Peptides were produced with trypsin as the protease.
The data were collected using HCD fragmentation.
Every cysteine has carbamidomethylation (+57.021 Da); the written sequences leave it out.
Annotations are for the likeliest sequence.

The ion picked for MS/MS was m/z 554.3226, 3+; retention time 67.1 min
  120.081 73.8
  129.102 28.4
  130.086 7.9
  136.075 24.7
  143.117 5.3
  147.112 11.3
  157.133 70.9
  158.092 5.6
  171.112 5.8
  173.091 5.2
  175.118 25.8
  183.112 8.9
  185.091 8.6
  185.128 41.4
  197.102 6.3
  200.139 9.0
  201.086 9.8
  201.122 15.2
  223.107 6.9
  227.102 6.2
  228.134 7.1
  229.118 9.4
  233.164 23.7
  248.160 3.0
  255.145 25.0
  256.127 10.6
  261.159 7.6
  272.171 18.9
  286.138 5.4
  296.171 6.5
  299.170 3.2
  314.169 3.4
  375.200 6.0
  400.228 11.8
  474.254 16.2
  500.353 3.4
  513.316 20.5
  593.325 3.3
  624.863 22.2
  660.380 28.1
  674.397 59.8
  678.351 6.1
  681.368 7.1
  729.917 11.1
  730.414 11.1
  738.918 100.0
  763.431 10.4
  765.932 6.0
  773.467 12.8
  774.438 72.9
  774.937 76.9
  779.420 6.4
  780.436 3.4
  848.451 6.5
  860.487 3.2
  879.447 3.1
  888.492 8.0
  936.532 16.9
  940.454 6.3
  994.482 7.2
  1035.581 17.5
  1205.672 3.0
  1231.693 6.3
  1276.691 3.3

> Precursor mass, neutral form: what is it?
Result 1659.946 Da; calc: (m/z − 1.00728) × 3.

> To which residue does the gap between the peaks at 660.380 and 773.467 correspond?
The distance between the peaks is 113.087, which fits the residue mass of leucine or isoleucine (L/I), 113.084.

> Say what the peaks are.
120.081: imm F; 136.075: imm Y; 157.133: a2; 158.092: y1-NH3; 173.091: int AE-CO; 175.118: y1; 185.128: b2; 201.086: int AE; 201.122: int EV-CO; 229.118: int EV; 233.164: int LF-CO; 255.145: y2-NH3; 261.159: int LF; 272.171: y2; 286.138: int EVG; 314.169: b3; 400.228: y3; 513.316: y4; 624.863: y10^2; 660.380: y5; 674.397: y11^2; 729.917: y12-H2O^2; 730.414: y12-NH3^2; 738.918: y12^2; 765.932: y13-NH3^2; 773.467: y6; 774.438: y13^2; 774.937: y13^2 M+1; 888.492: b8; 936.532: y7; 1035.581: y8; 1231.693: y10-NH3

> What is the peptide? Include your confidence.
LAEVGRVYLFLQPR
P(correct): 0.99

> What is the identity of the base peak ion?
The peak at m/z 738.918 belongs to y12^2, i.e. the last 12 residues (EVGRVYLFLQPR), charge 2+.

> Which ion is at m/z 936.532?
m/z 936.532 is assigned as y7, that is, the last 7 residues (YLFLQPR), charge 1+.